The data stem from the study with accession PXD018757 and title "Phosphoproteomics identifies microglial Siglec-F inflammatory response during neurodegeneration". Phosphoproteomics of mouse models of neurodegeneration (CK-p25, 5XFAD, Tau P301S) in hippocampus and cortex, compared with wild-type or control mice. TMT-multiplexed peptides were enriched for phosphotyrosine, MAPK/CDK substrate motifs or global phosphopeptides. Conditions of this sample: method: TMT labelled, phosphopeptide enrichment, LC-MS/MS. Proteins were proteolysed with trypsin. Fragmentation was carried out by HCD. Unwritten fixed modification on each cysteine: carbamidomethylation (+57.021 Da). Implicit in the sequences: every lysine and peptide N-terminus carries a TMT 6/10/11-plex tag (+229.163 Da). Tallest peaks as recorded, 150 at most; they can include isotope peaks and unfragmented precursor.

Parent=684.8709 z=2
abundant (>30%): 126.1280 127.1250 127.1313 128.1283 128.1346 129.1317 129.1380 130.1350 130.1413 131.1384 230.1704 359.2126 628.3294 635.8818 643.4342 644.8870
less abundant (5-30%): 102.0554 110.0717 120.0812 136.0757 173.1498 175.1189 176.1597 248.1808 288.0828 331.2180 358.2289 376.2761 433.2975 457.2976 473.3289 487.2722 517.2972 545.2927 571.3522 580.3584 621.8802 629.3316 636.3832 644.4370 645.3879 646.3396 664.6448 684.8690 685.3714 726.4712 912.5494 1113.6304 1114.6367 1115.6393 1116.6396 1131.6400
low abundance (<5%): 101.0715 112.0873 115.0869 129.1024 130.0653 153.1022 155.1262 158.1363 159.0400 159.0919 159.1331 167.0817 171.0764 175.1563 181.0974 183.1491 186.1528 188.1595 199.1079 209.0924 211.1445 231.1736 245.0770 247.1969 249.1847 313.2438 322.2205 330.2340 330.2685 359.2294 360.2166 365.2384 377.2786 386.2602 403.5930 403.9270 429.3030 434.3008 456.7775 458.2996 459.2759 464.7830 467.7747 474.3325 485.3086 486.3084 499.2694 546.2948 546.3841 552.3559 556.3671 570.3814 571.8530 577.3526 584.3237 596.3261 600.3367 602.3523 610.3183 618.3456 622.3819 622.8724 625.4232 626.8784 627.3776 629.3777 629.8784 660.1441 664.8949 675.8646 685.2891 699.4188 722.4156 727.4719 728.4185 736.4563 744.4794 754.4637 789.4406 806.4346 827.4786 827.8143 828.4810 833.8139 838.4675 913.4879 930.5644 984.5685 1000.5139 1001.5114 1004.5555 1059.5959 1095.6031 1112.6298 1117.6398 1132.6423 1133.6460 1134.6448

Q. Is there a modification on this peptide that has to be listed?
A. Yes: phosphorylation on T3.

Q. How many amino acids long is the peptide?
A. The peptide has 7 residues.

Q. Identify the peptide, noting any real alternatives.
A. EWT(+79.97)PLGK
Certainty: confident

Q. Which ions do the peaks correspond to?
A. y1 = 376.2761 | y2 = 433.2975 | y3 = 546.3841 | y4 = 643.4342 | y4++ = 322.2205 | b1 = 359.2126 | b2 = 545.2927 | y4-H2O = 625.4232 | y5-H3PO4 = 726.4712 | y5-H2O = 806.4346 | y6-H3PO4 = 912.5494 | y6-H3PO4++ = 456.7775 | b3-H3PO4 = 628.3294 | b5-H3PO4 = 838.4675 | a1 = 331.2180 | a2 = 517.2972 | precursor-H3PO4++ = 635.8818 | precursor-H2O++ = 675.8646 | precursor++ = 684.8690 | immonium E = 102.0554 | immonium W = 159.0919 | intact tag = 230.1704 | reporter ion = 126.1280 | reporter ion = 127.1250 | reporter ion = 127.1313 | reporter ion = 128.1283 | reporter ion = 128.1346 | reporter ion = 129.1317 | reporter ion = 129.1380 | reporter ion = 130.1350 | reporter ion = 130.1413 | reporter ion = 131.1384 | intact tag isotope = 231.1736 | b1 isotope = 360.2166 | y1 isotope = 377.2786 | y2 isotope = 434.3008 | b2 isotope = 546.2948 | b3-H3PO4 isotope = 629.3316 | precursor-H3PO4++ isotope = 636.3832 | y4 isotope = 644.4370 | y5-H3PO4 isotope = 727.4719

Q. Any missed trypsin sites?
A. None.

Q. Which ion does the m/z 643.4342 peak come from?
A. m/z 643.4342 is due to y4, that is, the last 4 residues (PLGK), charge 1+.